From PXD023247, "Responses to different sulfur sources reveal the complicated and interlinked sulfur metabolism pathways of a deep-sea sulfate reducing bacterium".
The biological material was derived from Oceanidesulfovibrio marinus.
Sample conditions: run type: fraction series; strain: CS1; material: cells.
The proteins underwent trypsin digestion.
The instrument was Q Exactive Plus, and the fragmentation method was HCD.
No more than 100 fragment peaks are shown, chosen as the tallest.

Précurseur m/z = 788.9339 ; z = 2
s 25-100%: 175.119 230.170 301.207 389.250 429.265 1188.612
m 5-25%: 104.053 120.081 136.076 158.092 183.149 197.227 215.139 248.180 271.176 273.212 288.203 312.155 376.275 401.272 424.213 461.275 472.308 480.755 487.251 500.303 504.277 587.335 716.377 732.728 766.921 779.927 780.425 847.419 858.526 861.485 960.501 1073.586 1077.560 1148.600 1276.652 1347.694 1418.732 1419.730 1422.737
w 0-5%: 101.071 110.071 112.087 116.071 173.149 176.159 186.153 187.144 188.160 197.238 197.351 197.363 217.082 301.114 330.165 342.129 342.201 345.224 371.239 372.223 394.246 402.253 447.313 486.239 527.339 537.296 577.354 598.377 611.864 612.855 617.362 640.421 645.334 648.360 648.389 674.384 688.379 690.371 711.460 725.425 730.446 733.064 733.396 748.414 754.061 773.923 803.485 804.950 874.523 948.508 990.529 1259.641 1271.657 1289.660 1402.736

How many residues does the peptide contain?
It has 12 residues.

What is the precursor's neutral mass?
The value is 1575.853 Da, the product of (m/z − 1.00728) and 2.

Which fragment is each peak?
y1 at 175.119; y2 at 288.203; y3 at 389.250; y4 at 504.277; y5 at 617.362; y6 at 730.446; y7 at 861.485; y8 at 990.529; y9 at 1077.560; y10 at 1148.600; y11 at 1276.652; b1 at 301.207; b2 at 429.265; b3 at 500.303; b4 at 587.335; b5 at 716.377; b6 at 847.419; b7 at 960.501; b8 at 1073.586; b9 at 1188.612; b10 at 1289.660; b11 at 1402.736; y1-NH3 at 158.092; y2-NH3 at 271.176; y3-H2O at 371.239; y3-NH3 at 372.223; y4-NH3 at 487.251; b10-H2O at 1271.657; a1 at 273.212; a2 at 401.272; a3 at 472.308; a5 at 688.379; prec-H2O^2+ at 779.927; prec-NH3^2+ at 780.425; internal TL-CO at 187.144; internal TL at 215.139; internal SE at 217.082; internal LDT-H2O at 312.155; internal LDT at 330.165; internal LLD at 342.201; imm Q at 101.071; imm M at 104.053; imm R-NH3 at 112.087; whole tag at 230.170

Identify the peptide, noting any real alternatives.
[TMT6plex]-AQASEMLLDTLR 99%

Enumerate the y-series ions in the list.
y1, y2, y3, y4, y5, y6, y7, y8, y9, y10 and y11.

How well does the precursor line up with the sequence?
Theory gives m/z 788.9319; the error is then +2.5 ppm.

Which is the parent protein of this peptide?
Phenylacetate--CoA ligase family protein (E8L03_13055, A0ABX6NGW4), residues 34 to 45.